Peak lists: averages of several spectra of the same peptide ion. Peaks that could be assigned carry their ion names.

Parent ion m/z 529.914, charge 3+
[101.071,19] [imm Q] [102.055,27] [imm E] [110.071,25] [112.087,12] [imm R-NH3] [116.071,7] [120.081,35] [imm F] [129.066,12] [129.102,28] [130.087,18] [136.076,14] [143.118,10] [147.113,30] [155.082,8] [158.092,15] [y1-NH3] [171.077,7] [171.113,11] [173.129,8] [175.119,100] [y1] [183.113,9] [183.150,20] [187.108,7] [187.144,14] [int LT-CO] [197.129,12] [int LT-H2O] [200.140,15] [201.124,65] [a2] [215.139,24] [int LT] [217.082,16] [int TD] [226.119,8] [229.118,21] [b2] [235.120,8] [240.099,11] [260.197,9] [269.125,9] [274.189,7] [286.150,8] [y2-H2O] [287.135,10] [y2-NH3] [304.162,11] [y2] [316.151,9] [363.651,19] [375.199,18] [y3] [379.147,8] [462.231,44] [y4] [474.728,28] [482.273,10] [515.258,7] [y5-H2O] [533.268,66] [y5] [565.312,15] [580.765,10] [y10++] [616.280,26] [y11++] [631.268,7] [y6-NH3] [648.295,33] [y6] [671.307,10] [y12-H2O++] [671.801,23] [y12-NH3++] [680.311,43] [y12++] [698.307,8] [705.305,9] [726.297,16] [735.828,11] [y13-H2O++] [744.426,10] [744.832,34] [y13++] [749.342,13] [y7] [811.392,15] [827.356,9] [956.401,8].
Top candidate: VEQAFELTDASAER + a sodium ion in place of a proton (+21.982 Da) (site open) (confident)
Protein match: Aconitate hydratase B (acnB, P36683)

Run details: Sample origin: Escherichia coli. Precursor fragmentation: HCD.